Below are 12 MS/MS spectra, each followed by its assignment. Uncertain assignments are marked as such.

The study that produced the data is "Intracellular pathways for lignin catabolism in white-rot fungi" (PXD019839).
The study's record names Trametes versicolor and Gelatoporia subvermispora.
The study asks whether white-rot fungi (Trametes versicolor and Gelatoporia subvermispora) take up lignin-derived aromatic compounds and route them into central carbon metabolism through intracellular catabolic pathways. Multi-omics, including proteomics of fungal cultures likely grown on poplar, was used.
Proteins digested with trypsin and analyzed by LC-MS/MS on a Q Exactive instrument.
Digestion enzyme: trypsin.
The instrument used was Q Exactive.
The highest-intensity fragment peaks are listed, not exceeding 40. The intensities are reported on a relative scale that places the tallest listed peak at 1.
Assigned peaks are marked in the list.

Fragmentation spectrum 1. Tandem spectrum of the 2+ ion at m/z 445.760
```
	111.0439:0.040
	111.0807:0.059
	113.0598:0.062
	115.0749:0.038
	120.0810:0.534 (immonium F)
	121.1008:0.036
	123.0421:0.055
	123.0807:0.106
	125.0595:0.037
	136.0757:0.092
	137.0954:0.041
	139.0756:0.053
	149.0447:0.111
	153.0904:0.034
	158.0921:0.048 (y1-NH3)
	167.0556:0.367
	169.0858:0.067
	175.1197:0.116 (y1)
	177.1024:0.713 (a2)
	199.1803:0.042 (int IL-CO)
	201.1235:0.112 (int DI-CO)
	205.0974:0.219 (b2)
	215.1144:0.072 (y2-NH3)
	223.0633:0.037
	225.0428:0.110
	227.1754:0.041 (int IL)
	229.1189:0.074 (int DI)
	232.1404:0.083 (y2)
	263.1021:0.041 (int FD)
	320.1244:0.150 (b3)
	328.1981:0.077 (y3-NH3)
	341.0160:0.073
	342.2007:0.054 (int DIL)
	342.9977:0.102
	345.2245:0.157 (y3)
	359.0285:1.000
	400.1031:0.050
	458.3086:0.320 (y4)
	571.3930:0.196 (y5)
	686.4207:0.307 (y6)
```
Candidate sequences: {"GFDILLGR": "confident, 99%"}
Molecular formula: C41H67N11O11 | Theoretical neutral mass: 889.5022 Da | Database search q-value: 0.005 | Cleavage: one end was not made by the enzyme | Order taken from the database: G1-F2

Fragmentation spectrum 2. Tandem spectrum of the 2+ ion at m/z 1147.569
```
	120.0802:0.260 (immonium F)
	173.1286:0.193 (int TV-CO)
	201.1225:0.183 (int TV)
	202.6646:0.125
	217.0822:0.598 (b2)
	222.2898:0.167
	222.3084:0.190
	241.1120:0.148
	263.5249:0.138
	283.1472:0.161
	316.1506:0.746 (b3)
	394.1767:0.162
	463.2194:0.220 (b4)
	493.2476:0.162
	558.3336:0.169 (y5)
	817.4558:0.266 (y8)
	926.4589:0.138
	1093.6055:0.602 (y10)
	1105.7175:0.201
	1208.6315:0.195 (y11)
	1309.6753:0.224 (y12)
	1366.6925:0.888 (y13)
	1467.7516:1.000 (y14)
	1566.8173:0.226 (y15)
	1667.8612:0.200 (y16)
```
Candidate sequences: {"TDVFYTVTGTDYISTALQAAR with an M+1 precursor": "confident, 99%"}
Molecular formula: C102H157N25O35 | Theoretical neutral mass: 2292.1274 Da | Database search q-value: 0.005 | Order taken from the database: T1-D2, Y12-I13, S14-A16, L17-R21

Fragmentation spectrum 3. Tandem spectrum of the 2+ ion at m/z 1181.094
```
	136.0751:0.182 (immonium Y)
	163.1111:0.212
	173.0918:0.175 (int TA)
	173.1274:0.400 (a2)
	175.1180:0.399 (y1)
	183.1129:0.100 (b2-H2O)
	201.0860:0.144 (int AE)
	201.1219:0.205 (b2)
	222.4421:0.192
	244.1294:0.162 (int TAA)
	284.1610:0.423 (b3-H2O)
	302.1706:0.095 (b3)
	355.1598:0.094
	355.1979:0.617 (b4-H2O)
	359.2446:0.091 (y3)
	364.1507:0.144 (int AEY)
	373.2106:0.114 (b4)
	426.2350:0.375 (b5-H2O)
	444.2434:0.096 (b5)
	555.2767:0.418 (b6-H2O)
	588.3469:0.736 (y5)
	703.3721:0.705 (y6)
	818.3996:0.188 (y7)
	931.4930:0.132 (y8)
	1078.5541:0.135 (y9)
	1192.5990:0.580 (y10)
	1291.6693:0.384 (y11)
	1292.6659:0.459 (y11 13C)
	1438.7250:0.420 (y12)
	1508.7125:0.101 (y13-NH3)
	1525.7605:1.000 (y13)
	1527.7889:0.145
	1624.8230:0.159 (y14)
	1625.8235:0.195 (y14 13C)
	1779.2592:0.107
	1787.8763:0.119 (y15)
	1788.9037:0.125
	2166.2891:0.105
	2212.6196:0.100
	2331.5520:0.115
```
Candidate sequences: {"SITAAEYVSFVNFIDDTQLAR with an M+1 precursor": "confident, 99%"}
Molecular formula: C106H162N26O35 | Theoretical neutral mass: 2359.1696 Da | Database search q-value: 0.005 | Order taken from the database: S1-I2, T17-Q18, L19-A20

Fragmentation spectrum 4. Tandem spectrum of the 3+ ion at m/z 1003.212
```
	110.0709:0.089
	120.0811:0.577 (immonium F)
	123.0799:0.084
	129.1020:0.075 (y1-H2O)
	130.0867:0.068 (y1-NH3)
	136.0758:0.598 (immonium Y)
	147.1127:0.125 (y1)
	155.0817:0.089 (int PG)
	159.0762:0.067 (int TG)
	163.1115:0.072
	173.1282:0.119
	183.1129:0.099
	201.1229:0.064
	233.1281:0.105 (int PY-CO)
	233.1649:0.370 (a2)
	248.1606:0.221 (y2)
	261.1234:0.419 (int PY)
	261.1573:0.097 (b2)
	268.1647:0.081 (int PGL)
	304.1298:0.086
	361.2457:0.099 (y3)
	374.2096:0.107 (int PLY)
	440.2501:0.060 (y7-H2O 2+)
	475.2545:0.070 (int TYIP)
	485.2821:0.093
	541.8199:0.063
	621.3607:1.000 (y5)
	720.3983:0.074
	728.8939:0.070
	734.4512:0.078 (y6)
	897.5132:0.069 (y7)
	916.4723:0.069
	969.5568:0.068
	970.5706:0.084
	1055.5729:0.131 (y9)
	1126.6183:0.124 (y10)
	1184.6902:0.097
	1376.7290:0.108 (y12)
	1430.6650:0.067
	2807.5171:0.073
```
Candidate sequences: {"IFPGLATRPLYLTGESYAGTYIPYITK with an M+2 precursor": "probable, 90%"}
Molecular formula: C144H217N31O39 | Theoretical neutral mass: 3004.5950 Da | Order taken from the database: I1-F2, P3-E15, S16-Y17, G19-T20, P23-Y24

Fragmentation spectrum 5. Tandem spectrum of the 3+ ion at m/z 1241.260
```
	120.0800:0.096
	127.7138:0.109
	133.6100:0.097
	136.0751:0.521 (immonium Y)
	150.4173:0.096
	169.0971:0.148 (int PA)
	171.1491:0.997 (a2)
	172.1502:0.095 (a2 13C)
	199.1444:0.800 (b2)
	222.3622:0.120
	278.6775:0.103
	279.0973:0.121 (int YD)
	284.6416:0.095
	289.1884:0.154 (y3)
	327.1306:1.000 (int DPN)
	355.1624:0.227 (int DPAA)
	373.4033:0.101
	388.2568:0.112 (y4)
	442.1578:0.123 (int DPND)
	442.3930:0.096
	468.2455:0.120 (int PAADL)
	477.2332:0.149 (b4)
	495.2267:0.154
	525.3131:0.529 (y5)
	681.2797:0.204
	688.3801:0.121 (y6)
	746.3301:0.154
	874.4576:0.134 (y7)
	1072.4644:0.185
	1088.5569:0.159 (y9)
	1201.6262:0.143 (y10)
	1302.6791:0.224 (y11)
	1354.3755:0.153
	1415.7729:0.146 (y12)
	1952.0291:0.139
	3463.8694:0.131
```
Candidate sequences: {"VVYDPNDPAADLYDVDNDDTVITLVDWYHVAAK": "probable, 90%"}
Molecular formula: C168H245N39O57 | Theoretical neutral mass: 3720.7472 Da | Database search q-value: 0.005 | Cleavage: one end was not made by the enzyme | Order taken from the database: Y3-D4, P5-V21, V25-D26, A31-K33

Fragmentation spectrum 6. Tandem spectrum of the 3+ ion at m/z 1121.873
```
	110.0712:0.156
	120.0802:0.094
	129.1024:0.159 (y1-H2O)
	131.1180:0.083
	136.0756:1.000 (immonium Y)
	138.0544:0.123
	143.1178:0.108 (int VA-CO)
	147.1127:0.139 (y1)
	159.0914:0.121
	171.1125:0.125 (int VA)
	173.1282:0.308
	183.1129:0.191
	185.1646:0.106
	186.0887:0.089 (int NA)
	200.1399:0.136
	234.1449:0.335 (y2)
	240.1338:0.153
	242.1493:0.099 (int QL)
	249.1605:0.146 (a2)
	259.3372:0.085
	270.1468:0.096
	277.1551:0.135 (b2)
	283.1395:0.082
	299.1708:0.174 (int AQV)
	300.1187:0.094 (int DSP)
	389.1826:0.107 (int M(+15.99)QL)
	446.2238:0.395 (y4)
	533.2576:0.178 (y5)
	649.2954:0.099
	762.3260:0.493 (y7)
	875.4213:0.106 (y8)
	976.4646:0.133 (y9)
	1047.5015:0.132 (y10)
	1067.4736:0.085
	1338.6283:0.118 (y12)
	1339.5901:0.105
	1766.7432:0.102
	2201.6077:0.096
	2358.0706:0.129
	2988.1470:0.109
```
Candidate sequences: {"YLEQSAQVAM(+15.99)QLLNAQGYYQATINDSPDSK with an M+1 precursor": "likely, 80%"}

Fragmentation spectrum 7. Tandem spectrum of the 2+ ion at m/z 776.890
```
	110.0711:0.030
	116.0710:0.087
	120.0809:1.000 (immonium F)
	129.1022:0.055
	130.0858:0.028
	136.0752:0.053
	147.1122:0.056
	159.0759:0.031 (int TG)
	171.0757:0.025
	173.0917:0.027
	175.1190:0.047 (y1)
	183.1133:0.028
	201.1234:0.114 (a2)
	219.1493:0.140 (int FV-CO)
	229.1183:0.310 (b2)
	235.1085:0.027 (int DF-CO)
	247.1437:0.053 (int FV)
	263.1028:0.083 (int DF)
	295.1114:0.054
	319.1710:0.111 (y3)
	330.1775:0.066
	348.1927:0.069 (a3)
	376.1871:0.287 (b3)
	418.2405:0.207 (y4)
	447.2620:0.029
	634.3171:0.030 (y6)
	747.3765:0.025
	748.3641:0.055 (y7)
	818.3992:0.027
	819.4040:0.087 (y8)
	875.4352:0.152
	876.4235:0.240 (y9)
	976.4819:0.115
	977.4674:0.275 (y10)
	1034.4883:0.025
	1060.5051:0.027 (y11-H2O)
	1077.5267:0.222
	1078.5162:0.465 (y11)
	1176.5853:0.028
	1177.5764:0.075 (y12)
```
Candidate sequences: {"LDFVTTGANTN(+0.98)VGSR": "confident, 98%"}
Molecular formula: C65H105N19O25 | Theoretical neutral mass: 1551.7529 Da | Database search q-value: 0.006 | Order taken from the database: L1-D2, T10-N11, G13-S14

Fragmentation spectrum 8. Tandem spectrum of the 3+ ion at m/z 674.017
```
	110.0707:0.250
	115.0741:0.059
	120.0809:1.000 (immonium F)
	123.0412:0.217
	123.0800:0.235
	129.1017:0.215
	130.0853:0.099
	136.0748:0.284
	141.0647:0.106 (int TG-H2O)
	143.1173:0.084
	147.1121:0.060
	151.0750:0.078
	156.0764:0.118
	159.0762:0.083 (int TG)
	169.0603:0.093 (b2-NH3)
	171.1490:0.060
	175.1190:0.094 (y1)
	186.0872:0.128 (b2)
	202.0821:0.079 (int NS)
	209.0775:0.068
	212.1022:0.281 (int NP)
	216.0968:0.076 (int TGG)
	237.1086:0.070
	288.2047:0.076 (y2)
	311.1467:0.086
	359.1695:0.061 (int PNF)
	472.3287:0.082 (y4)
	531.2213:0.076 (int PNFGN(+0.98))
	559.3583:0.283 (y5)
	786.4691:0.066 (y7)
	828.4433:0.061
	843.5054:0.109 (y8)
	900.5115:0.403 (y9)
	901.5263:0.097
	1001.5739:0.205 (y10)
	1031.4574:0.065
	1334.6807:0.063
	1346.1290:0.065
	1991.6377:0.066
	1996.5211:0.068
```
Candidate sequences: {"ANPNFGN(+0.98)VGFTGGINSAILR": "unlikely, 35%", "ANPN(+0.98)FGNVGFTGGINSAILR": "unlikely, 30%", "ANPNFGNVGFTGGINSAILR with an M+1 precursor": "unlikely, 25%"}
Either deamidation, or the instrument picked a heavier isotope.

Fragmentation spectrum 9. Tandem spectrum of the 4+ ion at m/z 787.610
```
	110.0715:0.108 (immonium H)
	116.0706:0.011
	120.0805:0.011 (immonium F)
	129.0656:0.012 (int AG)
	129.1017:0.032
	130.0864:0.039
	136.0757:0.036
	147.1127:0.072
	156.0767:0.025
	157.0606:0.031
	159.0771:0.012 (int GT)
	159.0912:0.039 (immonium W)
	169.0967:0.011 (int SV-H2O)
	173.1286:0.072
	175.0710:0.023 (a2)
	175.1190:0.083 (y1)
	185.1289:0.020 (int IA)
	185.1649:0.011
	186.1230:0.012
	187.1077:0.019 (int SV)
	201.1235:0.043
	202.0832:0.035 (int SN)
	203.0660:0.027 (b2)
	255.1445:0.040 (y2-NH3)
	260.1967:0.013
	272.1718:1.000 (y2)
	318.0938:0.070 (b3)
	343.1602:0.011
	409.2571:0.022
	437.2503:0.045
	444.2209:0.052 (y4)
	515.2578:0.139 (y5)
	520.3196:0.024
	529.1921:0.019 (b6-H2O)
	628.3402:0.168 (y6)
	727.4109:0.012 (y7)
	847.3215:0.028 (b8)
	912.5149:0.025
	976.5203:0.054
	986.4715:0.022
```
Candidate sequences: {"SDDAGTNWAQIN(+0.98)DASHGFGSVSSNVIAGDPR with an M+1 precursor": "unlikely, 30%", "SDDAGTNWAQINDASHGFGSVSSN(+0.98)VIAGDPR with an M+1 precursor": "unlikely, 25%", "SDDAGTNWAQINDASHGFGSVSSNVIAGDPR with an M+2 precursor": "unlikely, 20%", "SDDAGTNWAQ(+0.98)INDASHGFGSVSSNVIAGDPR with an M+1 precursor": "unlikely, 10%"}
Either deamidation, or the instrument picked a heavier isotope.

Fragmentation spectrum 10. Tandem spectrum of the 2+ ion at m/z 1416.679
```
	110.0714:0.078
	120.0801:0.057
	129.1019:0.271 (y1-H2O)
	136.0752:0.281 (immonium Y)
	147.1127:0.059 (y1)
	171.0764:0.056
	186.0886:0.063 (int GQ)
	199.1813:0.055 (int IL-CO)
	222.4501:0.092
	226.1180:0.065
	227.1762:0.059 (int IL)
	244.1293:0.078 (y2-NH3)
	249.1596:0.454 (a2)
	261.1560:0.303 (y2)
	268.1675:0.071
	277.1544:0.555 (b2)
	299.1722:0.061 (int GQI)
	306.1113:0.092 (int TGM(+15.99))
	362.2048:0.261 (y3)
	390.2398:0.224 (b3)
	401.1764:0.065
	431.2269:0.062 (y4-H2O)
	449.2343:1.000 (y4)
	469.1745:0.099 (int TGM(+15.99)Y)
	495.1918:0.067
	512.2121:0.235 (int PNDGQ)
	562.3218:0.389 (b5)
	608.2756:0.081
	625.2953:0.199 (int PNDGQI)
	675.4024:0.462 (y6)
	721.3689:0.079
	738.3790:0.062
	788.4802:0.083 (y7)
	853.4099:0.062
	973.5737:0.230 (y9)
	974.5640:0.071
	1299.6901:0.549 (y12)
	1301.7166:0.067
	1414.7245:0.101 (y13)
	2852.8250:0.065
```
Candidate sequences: {"LYLATGM(+15.99)YTN(+0.98)SWDPNDGQILISTNK": "possible, 45%", "LYLATGM(+15.99)YTNSWDPNDGQILISTNK with an M+1 precursor": "possible, 40%"}
Either deamidation, or the instrument picked a heavier isotope.

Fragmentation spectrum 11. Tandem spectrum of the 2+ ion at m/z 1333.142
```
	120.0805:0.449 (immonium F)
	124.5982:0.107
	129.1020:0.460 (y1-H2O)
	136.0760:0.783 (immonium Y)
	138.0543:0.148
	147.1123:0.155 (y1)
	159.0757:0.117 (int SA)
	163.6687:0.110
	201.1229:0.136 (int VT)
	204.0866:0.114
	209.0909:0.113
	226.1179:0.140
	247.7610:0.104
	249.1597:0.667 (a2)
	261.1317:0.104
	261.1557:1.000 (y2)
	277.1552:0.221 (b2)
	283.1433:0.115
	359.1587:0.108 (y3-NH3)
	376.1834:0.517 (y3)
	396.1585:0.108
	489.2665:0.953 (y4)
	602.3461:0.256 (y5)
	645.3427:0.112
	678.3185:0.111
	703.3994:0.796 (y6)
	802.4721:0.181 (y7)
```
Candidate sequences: {"LYFGSATDNSELTDNAYVTILDNK with an M+1 precursor": "probable, 85%"}
Molecular formula: C117H178N28O43 | Theoretical neutral mass: 2663.2603 Da | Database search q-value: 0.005 | Order taken from the database: L1-Y2, F3-Y17

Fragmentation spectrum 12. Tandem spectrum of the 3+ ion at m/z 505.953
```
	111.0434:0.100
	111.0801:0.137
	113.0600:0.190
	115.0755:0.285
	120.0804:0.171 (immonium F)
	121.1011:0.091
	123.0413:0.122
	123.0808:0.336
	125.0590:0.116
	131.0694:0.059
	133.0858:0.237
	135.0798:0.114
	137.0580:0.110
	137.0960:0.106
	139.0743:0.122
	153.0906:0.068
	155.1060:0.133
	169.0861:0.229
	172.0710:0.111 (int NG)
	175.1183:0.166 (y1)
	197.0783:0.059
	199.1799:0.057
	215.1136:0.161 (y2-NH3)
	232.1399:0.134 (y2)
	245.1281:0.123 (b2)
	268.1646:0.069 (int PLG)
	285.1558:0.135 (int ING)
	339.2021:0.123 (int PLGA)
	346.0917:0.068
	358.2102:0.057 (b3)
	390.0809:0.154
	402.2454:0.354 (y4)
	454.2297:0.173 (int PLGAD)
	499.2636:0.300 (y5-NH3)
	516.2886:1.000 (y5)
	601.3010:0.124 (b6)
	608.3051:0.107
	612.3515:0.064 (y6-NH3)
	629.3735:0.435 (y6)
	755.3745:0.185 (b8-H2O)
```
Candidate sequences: {"FPLGADATLINGLGR with an M+1 precursor": "confident, 99%"}
Molecular formula: C68H111N19O20 | Theoretical neutral mass: 1513.8253 Da | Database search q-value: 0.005 | Order taken from the database: F1-P2, G4-D6, A7-L9, G12-L13